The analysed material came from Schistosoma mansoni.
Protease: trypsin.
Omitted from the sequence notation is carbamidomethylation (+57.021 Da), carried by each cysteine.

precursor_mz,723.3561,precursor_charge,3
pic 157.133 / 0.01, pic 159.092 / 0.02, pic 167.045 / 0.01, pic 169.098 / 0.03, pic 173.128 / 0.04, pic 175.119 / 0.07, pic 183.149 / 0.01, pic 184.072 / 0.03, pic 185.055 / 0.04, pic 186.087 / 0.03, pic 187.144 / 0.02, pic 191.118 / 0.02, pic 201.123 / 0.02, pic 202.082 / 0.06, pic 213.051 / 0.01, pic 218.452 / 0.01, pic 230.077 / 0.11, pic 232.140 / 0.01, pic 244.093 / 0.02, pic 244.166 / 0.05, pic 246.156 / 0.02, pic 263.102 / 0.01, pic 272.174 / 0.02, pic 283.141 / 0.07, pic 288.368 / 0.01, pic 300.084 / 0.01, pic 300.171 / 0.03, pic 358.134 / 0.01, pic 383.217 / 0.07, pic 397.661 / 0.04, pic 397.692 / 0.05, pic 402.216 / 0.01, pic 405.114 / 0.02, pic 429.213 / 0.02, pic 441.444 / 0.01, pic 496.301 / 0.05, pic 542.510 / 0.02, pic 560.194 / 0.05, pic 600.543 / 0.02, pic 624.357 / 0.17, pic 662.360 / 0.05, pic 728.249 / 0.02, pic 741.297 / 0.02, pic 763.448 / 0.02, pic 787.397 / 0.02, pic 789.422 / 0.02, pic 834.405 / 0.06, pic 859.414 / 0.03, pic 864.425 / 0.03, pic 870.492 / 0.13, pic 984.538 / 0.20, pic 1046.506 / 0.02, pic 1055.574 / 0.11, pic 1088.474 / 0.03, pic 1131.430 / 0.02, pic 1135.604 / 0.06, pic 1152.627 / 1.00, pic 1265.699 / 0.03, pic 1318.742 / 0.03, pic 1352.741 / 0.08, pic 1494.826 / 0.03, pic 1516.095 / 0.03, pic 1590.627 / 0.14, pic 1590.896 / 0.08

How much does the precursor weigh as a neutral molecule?
Applying (m/z − 1.00728) × 3 yields 2167.046 Da.

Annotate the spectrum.
175.119 -> y1; 246.156 -> y2; 383.217 -> y3; 496.301 -> y4; 624.357 -> y5; 870.492 -> y7; 984.538 -> y8; 1055.574 -> y9; 1152.627 -> y10; 1352.741 -> y12; 1494.826 -> y14; 230.077 -> b2; 560.194 -> b5; 1135.604 -> y10-NH3; 213.051 -> b2-NH3; 300.084 -> b3-NH3; 728.249 -> b7-NH3; 202.082 -> a2; 169.098 -> internal PA; 173.128 -> internal SL-CO; 186.087 -> internal NA; 201.123 -> internal SL; 244.093 -> internal NE; 283.141 -> internal PAN; 358.134 -> internal NEN

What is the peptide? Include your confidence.
NDSNENAASLPANFVQLHAR - near certain

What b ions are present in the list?
b2 and b5.

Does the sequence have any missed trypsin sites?
Zero.